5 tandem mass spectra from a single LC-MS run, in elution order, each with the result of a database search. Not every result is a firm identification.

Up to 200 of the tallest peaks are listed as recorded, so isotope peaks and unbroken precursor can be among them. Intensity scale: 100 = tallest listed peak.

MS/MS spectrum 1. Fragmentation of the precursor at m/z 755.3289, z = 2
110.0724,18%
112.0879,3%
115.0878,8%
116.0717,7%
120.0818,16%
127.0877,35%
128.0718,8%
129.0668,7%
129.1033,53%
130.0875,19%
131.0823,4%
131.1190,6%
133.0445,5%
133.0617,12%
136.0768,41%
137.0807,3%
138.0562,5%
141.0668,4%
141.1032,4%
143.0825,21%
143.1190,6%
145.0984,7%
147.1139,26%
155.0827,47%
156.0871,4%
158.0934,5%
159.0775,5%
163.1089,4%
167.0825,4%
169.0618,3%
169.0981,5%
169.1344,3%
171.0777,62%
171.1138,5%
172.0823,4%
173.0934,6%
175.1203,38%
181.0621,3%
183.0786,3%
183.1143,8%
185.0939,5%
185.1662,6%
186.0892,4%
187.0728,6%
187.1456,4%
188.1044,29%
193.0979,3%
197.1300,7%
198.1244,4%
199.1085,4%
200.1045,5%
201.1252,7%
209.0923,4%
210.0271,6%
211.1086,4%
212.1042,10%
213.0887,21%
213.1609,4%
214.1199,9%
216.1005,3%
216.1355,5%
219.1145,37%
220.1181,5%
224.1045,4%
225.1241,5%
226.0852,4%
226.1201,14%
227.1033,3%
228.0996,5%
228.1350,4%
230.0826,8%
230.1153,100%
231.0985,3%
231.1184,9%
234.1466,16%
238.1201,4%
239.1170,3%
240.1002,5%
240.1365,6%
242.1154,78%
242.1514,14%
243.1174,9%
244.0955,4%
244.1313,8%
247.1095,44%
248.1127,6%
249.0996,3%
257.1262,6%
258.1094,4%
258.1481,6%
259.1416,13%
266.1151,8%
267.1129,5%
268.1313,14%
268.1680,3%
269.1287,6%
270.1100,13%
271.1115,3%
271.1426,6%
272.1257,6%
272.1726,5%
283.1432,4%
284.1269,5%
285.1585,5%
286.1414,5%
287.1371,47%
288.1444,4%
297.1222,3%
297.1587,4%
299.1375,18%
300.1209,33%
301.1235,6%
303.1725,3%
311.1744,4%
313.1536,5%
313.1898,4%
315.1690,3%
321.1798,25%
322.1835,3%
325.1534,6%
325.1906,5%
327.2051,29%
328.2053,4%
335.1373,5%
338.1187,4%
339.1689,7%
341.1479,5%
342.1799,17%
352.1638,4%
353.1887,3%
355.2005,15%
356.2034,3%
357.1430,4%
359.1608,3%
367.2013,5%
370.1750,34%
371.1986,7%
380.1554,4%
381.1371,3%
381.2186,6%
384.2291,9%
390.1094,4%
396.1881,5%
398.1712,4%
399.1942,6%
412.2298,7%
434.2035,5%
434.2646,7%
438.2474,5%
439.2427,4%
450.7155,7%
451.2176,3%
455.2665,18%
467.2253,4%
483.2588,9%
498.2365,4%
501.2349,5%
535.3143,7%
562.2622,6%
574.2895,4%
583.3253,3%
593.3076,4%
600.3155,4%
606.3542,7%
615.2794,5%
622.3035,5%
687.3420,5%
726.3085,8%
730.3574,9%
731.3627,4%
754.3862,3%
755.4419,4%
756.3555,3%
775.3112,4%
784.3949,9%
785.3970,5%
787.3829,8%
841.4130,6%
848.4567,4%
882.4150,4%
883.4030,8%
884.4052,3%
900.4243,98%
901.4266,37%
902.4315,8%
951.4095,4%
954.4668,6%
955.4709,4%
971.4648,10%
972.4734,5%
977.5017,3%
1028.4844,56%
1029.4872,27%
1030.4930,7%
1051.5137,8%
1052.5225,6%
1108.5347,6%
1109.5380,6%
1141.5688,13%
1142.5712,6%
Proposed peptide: AADKDNC[Carbamidomethyl]FATEGPN
Confidence: more likely than not
Precursor neutral mass: 1508.643 Da
Identified fragments: 115.0878 -> a2+, 120.0818 -> Imm-F, 133.0445 -> Imm-C(cam), 133.0617 -> y1+, 143.0825 -> b2+, 212.1042 -> y2-H2O+, 213.0887 -> y2-NH3+, 230.1153 -> y2+, 231.1184 -> y2+ isotope, 240.1002 -> b3-H2O+, 258.1094 -> b3+, 269.1287 -> y3-H2O+, 270.1100 -> y3-NH3+, 271.1115 -> y3-NH3+ isotope, 287.1371 -> y3+, 398.1712 -> y4-H2O+, 501.2349 -> b5+, 615.2794 -> b6+, 775.3112 -> b7+

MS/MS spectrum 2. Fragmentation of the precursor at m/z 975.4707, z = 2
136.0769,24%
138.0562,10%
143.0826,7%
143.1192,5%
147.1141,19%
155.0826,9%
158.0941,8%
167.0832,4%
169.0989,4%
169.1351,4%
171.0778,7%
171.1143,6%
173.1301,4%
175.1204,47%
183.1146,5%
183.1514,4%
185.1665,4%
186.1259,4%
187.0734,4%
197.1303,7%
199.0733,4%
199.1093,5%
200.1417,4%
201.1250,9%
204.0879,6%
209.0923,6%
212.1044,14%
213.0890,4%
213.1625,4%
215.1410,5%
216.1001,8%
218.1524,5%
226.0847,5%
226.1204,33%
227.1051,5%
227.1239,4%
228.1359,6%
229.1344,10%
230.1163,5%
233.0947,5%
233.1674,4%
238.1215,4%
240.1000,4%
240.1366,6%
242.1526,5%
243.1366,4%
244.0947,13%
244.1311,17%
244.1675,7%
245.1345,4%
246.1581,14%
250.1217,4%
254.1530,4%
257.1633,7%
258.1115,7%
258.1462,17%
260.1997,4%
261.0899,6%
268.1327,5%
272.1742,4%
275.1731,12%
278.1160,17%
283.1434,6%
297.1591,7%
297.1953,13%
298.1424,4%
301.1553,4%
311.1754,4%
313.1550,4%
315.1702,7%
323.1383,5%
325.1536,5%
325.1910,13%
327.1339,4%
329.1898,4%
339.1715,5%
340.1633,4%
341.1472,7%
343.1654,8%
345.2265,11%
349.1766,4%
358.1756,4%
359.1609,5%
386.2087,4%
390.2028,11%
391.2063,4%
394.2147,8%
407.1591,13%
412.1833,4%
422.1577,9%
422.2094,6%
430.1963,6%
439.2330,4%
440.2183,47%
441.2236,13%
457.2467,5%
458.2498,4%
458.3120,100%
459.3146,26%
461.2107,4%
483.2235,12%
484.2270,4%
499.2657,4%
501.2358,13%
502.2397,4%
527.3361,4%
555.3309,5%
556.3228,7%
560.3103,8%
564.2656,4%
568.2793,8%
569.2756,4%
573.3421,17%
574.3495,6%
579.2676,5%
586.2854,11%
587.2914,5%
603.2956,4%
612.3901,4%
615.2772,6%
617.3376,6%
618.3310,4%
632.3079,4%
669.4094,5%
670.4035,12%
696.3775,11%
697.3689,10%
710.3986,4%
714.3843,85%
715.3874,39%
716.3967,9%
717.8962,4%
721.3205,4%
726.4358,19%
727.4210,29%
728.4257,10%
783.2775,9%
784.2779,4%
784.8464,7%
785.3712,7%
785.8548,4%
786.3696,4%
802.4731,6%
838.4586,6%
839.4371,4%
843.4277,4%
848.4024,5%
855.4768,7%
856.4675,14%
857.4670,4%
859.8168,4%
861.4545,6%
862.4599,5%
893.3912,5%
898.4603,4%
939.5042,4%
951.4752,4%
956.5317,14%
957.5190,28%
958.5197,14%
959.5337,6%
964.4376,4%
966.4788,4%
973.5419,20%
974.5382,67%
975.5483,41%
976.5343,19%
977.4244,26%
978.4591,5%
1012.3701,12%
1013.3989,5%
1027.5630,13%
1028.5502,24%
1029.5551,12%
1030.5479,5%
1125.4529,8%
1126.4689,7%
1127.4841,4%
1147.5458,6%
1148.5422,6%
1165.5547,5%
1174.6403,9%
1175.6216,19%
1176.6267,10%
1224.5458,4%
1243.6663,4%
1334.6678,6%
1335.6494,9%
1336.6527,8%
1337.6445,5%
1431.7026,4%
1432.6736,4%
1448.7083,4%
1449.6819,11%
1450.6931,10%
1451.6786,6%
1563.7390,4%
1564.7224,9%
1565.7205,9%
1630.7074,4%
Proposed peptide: AADKDNC[Carbamidomethyl]FATEGPN[Deamidated]LVAR
Confidence: almost certain
Error: +16.4 ppm | Share of listed intensity explained: 32% | Protein's organism: Rattus norvegicus | Precursor neutral mass: 1948.927 Da
Identified fragments: 143.0826 -> b2+, 158.0941 -> y1-NH3+, 175.1204 -> y1+, 229.1344 -> y2-NH3+, 230.1163 -> a3+, 240.1000 -> b3-H2O+, 246.1581 -> y2+, 258.1115 -> b3+, 315.1702 -> internal ADK, 345.2265 -> y3+, 358.1756 -> internal KDN, 359.1609 -> internal DKD, 386.2087 -> b4+, 430.1963 -> internal ADKD, 458.3120 -> y4+, 459.3146 -> y4+ isotope, 483.2235 -> b5-H2O+, 484.2270 -> b5-H2O+ isotope, 501.2358 -> b5+, 502.2397 -> b5+ isotope, 556.3228 -> y5-NH3+, 573.3421 -> y5+, 574.3495 -> y5+ isotope, 615.2772 -> b6+, 670.4035 -> y6+, 710.3986 -> y7-NH3+, 727.4210 -> y7+, 728.4257 -> y7+ isotope, 838.4586 -> y8-H2O+, 839.4371 -> y8-NH3+, 856.4675 -> y8+, 857.4670 -> y8+ isotope, 939.5042 -> y9-H2O+, 957.5190 -> y9+, 958.5197 -> y9+ isotope, 1028.5502 -> y10+, 1029.5551 -> y10+ isotope, 1175.6216 -> y11+, 1176.6267 -> y11+ isotope, 1335.6494 -> y12+, 1336.6527 -> y12+ isotope, 1337.6445 -> y12+ 2nd isotope, 1431.7026 -> y13-H2O+, 1432.6736 -> y13-NH3+, 1449.6819 -> y13+, 1450.6931 -> y13+ isotope, 1564.7224 -> y14+, 1565.7205 -> y14+ isotope

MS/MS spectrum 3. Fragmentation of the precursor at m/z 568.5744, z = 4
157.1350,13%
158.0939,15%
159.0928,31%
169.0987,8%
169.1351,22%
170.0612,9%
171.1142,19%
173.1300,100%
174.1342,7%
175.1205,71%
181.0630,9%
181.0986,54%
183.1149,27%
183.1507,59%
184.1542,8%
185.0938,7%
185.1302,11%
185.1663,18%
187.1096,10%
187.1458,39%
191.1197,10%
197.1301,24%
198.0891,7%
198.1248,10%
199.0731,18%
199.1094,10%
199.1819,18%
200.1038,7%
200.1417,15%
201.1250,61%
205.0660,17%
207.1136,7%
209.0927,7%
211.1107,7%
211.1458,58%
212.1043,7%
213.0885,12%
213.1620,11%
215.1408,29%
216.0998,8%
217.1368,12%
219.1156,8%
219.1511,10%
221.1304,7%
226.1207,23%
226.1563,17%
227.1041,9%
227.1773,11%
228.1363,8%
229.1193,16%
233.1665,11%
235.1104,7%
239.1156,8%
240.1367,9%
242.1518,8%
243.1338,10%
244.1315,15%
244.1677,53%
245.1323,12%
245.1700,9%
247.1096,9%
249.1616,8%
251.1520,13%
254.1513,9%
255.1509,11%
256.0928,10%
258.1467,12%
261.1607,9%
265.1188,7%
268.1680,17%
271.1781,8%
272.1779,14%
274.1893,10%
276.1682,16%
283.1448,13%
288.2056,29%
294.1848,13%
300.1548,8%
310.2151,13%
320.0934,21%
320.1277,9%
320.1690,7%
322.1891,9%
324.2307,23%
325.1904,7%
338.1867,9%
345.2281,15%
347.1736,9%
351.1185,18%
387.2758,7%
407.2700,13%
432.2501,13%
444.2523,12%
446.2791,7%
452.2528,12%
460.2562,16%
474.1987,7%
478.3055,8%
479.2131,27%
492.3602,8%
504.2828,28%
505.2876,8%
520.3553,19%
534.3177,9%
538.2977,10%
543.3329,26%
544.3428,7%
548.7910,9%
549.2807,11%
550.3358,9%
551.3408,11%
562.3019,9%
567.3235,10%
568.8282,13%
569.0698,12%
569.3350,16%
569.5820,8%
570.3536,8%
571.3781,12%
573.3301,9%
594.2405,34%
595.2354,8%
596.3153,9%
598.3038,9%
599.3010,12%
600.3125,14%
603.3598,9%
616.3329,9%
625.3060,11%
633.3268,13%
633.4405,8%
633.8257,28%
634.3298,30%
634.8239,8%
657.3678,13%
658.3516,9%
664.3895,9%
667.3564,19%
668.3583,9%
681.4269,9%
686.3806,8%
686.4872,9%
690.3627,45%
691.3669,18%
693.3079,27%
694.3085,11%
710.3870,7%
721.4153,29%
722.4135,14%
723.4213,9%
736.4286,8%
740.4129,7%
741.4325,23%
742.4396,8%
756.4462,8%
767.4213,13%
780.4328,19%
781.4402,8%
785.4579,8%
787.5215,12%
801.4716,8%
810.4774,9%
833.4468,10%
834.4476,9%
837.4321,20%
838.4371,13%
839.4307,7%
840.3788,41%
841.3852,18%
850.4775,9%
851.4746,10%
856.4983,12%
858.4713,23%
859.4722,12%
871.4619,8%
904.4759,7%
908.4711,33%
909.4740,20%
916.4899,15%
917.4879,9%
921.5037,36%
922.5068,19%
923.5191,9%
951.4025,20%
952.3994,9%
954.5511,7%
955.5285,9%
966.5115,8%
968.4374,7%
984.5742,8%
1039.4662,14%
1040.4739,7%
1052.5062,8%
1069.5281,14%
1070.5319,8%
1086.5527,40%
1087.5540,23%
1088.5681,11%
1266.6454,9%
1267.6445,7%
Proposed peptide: none found
Precursor neutral mass: 2270.268 Da

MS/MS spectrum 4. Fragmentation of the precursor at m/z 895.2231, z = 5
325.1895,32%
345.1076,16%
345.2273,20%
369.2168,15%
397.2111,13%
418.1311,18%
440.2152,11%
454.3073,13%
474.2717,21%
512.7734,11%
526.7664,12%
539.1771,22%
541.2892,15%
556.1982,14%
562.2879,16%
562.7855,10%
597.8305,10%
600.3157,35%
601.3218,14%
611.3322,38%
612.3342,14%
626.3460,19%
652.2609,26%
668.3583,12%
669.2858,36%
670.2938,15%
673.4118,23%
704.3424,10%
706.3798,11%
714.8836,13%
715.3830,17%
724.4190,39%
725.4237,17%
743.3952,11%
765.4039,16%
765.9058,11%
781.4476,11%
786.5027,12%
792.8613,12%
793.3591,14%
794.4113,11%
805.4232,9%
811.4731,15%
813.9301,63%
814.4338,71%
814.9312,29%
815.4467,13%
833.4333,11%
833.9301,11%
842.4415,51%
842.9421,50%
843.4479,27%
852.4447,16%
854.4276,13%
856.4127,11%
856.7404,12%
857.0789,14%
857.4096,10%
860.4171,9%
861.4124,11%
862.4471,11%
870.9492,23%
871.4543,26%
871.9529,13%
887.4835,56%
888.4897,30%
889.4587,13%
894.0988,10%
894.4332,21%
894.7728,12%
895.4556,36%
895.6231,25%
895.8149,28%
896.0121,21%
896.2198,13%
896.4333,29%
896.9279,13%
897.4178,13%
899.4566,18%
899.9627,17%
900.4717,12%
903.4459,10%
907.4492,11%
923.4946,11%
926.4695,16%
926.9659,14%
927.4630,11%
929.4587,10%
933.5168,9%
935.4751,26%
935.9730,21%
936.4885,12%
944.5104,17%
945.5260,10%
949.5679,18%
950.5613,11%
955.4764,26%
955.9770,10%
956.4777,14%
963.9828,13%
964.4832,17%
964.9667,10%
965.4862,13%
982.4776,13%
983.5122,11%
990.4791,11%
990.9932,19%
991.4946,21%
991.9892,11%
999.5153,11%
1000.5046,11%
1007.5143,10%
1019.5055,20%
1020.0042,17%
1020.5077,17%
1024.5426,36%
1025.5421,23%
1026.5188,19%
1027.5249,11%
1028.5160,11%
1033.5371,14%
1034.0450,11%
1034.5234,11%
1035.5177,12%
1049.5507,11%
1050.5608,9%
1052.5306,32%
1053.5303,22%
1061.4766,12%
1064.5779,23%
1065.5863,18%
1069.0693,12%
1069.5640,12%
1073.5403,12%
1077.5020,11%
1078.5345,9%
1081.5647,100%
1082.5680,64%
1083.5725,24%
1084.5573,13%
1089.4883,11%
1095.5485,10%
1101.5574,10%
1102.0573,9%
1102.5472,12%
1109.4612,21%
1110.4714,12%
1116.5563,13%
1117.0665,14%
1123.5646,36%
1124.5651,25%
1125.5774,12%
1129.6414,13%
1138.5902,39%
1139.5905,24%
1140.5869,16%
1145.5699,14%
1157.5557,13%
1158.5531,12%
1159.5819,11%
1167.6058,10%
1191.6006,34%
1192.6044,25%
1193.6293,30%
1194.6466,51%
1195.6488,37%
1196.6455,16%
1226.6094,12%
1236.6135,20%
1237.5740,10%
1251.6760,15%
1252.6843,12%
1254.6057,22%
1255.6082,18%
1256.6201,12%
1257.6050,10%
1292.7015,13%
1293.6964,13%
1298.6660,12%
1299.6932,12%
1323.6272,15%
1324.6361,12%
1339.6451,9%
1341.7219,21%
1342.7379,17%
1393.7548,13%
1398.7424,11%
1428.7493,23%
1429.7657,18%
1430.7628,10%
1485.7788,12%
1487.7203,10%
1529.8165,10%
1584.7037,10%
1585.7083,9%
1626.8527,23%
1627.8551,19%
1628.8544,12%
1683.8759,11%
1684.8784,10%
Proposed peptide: DDNPNLPPFQRPE[Carbamidomethyl]AEAMC[Carbamidomethyl]TSFQENPTSFLGHYLHEVAR
Confidence: less likely
Lower-ranked matches: DDNPNLPPFQRPEAE[Carbamidomethyl]AMC[Carbamidomethyl]TSFQENPTSFLGHYLHEVAR [less likely]
The doubt is over which residue is modified.
Precursor neutral mass: 4471.079 Da
Identified fragments (first sequence): 325.1895 -> internal PNL, 345.1076 -> b3+, 345.2273 -> y3+, 474.2717 -> y4+, 512.7734 -> y8++, 539.1771 -> b5-NH3+, 541.2892 -> y9++, 597.8305 -> y10++, 611.3322 -> y5+, 612.3342 -> y5+ isotope, 626.3460 -> internal PPFQR, 652.2609 -> b6-NH3+, 669.2858 -> b6+, 670.2938 -> b6+ isotope, 714.8836 -> y12++, 715.3830 -> y12++ isotope, 724.4190 -> y6+, 725.4237 -> y6+ isotope, 765.4039 -> y13++, 765.9058 -> y13++ isotope, 805.4232 -> y14-NH3++, 813.9301 -> y14++, 814.4338 -> y14++ isotope, 814.9312 -> y14++ 2nd isotope, 862.4471 -> y15-NH3++, 870.9492 -> y15++, 871.4543 -> y15++ isotope, 871.9529 -> y15++ 2nd isotope, 887.4835 -> y7+, 888.4897 -> y7+ isotope, 926.4695 -> y16-H2O++, 926.9659 -> y16-H2O++ isotope, 927.4630 -> y16-H2O++ 2nd isotope, 935.4751 -> y16++, 935.9730 -> y16++ isotope, 990.9932 -> y17-NH3++, 991.4946 -> y17-NH3++ isotope, 991.9892 -> y17-NH3++ 2nd isotope, 999.5153 -> y17++, 1007.5143 -> y8-NH3+, 1024.5426 -> y8+, 1025.5421 -> y8+ isotope, 1061.4766 -> b18-H2O++, 1081.5647 -> y9+, 1082.5680 -> y9+ isotope, 1083.5725 -> y9+ 2nd isotope, 1116.5563 -> y19++, 1117.0665 -> y19++ isotope, 1194.6466 -> y10+, 1195.6488 -> y10+ isotope, 1196.6455 -> y10+ 2nd isotope, 1341.7219 -> y11+, 1428.7493 -> y12+, 1529.8165 -> y13+, 1626.8527 -> y14+, 1627.8551 -> y14+ isotope, 1628.8544 -> y14+ 2nd isotope

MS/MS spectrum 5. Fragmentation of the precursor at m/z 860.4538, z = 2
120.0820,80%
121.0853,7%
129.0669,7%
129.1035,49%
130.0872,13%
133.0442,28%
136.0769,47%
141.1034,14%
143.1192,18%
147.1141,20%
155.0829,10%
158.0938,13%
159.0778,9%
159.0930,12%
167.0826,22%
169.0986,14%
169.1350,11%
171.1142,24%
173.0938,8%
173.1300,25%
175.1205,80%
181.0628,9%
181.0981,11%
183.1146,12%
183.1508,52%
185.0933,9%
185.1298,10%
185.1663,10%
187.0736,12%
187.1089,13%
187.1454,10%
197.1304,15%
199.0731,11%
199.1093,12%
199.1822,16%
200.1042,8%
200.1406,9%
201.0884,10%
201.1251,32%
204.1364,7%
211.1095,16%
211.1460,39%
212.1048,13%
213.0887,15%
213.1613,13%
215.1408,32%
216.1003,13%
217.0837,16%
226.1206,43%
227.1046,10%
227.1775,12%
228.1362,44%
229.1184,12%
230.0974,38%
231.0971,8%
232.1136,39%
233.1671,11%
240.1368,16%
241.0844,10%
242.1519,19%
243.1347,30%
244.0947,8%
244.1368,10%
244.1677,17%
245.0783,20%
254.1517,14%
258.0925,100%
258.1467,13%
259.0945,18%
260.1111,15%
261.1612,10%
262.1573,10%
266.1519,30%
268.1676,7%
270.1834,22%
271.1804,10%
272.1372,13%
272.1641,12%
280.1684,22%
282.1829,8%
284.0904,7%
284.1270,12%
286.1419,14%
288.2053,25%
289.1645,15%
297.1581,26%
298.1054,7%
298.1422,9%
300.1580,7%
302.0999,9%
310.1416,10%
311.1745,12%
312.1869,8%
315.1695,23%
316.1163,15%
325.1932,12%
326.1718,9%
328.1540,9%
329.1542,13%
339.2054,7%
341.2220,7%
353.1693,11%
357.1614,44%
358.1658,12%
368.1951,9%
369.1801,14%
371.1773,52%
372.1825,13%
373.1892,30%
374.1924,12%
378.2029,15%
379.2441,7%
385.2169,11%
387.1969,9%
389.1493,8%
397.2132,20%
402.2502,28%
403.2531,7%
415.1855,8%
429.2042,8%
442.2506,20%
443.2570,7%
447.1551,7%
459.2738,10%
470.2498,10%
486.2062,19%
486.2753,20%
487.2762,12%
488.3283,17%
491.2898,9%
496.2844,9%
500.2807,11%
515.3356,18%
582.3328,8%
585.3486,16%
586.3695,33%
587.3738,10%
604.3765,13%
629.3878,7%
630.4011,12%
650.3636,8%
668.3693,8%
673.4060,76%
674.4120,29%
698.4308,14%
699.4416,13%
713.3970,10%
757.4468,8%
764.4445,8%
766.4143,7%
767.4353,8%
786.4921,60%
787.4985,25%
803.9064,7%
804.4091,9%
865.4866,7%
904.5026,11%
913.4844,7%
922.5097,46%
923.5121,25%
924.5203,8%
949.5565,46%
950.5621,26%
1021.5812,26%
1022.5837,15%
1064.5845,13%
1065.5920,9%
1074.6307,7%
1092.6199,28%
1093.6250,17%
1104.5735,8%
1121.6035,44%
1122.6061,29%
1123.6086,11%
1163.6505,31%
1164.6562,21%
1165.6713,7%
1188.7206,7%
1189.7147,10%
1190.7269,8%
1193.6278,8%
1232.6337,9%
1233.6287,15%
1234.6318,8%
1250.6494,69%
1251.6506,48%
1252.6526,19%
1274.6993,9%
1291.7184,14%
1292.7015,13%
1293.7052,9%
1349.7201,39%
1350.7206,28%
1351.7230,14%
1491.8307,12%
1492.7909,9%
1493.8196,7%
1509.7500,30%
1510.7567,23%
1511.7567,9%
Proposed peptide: LPC[Carbamidomethyl]VED[Carbamidomethyl]YLSAILNR
Confidence: about even
Lower-ranked matches: LPC[Carbamidomethyl]VE[Carbamidomethyl]DYLSAILNR [less likely]
The doubt is over which residue is modified.
Precursor neutral mass: 1718.893 Da
Identified fragments (first sequence): 133.0442 -> Imm-C(cam), 136.0769 -> Imm-Y, 158.0938 -> y1-NH3+, 175.1205 -> y1+, 183.1508 -> a2+, 211.1460 -> b2+, 254.1517 -> internal LSA-H2O, 272.1372 -> y2-NH3+, 272.1641 -> internal LSA, 289.1645 -> y2+, 341.2220 -> internal ILN, 353.1693 -> b3-H2O+, 357.1614 -> internal PC[Carbamidomethyl]V, 358.1658 -> internal PC[Carbamidomethyl]V isotope, 371.1773 -> b3+, 372.1825 -> b3+ isotope, 389.1493 -> internal C[Carbamidomethyl]VE, 402.2502 -> y3+, 403.2531 -> y3+ isotope, 442.2506 -> a4+, 443.2570 -> a4+ isotope, 470.2498 -> b4+, 486.2062 -> internal PC[Carbamidomethyl]VE, 515.3356 -> y4+, 586.3695 -> y5+, 587.3738 -> y5+ isotope, 673.4060 -> y6+, 674.4120 -> y6+ isotope, 786.4921 -> y7+, 787.4985 -> y7+ isotope, 803.9064 -> y13++, 804.4091 -> y13++ isotope, 949.5565 -> y8+, 950.5621 -> y8+ isotope, 1104.5735 -> y9-NH3+, 1121.6035 -> y9+, 1122.6061 -> y9+ isotope, 1123.6086 -> y9+ 2nd isotope, 1232.6337 -> y10-H2O+, 1233.6287 -> y10-NH3+, 1234.6318 -> y10-NH3+ isotope, 1250.6494 -> y10+, 1251.6506 -> y10+ isotope, 1252.6526 -> y10+ 2nd isotope, 1349.7201 -> y11+, 1350.7206 -> y11+ isotope, 1351.7230 -> y11+ 2nd isotope, 1509.7500 -> y12+, 1510.7567 -> y12+ isotope, 1511.7567 -> y12+ 2nd isotope

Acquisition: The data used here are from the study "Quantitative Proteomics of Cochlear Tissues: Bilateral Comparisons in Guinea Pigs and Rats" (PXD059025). The study's record names Rattus norvegicus and Cavia porcellus. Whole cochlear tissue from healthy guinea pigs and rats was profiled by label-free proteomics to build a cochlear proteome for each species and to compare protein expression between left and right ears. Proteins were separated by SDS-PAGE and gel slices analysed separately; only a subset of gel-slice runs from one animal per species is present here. Sample conditions: run type: fraction series; material: cochlea (whole tissue); health: healthy; extract: SDS-PAGE in-gel trypsin digest; fraction: gel slice 4. The protein sample was treated with trypsin for digestion. Run on Q Exactive, fragmented with HCD.